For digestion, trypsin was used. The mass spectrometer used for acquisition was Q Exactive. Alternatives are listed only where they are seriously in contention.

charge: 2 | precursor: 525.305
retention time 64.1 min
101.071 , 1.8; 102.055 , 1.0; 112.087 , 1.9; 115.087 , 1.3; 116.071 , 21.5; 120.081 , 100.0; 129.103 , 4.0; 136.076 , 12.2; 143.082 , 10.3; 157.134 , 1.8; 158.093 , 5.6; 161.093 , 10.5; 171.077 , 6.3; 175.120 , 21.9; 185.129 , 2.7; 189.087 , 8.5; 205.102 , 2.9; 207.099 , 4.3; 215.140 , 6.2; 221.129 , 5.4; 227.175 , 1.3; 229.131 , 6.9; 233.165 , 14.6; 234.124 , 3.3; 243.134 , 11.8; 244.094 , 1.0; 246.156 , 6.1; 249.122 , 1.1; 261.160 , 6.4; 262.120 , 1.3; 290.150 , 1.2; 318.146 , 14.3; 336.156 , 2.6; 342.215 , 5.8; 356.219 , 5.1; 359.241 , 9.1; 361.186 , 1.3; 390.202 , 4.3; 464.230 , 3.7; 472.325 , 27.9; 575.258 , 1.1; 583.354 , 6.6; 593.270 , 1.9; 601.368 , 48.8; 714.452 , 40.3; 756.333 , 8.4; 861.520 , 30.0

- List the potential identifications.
  #1 STFLEILAR, probability 0.99

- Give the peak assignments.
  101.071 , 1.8 [none]; 102.055 , 1.0 [immonium E]; 112.087 , 1.9 [immonium R-NH3]; 115.087 , 1.3 [none]; 116.071 , 21.5 [none]; 120.081 , 100.0 [immonium F]; 129.103 , 4.0 [none]; 136.076 , 12.2 [none]; 143.082 , 10.3 [none]; 157.134 , 1.8 [LA-CO internal]; 158.093 , 5.6 [y1-NH3]; 161.093 , 10.5 [a2]; 171.077 , 6.3 [b2-H2O]; 175.120 , 21.9 [y1]; 185.129 , 2.7 [LA internal]; 189.087 , 8.5 [b2]; 205.102 , 2.9 [none]; 207.099 , 4.3 [none]; 215.140 , 6.2 [LE-CO internal]; 221.129 , 5.4 [TF-CO internal]; 227.175 , 1.3 [IL internal]; 229.131 , 6.9 [y2-NH3]; 233.165 , 14.6 [FL-CO internal]; 234.124 , 3.3 [none]; 243.134 , 11.8 [LE internal]; 244.094 , 1.0 [none]; 246.156 , 6.1 [y2]; 249.122 , 1.1 [TF internal]; 261.160 , 6.4 [FL internal]; 262.120 , 1.3 [none]; 290.150 , 1.2 [none]; 318.146 , 14.3 [b3-H2O]; 336.156 , 2.6 [b3]; 342.215 , 5.8 [y3-NH3]; 356.219 , 5.1 [LEI internal]; 359.241 , 9.1 [y3]; 361.186 , 1.3 [none]; 390.202 , 4.3 [FLE internal]; 464.230 , 3.7 [none]; 472.325 , 27.9 [y4]; 575.258 , 1.1 [none]; 583.354 , 6.6 [y5-H2O]; 593.270 , 1.9 [none]; 601.368 , 48.8 [y5]; 714.452 , 40.3 [y6]; 756.333 , 8.4 [none]; 861.520 , 30.0 [y7]
Likely co-fragmented peptide: NFVDQVIYEGTMR (3+), giving 262.120 (b2), 361.186 (b3), 464.230 (y4), 593.270 (y5), 756.333 (y6)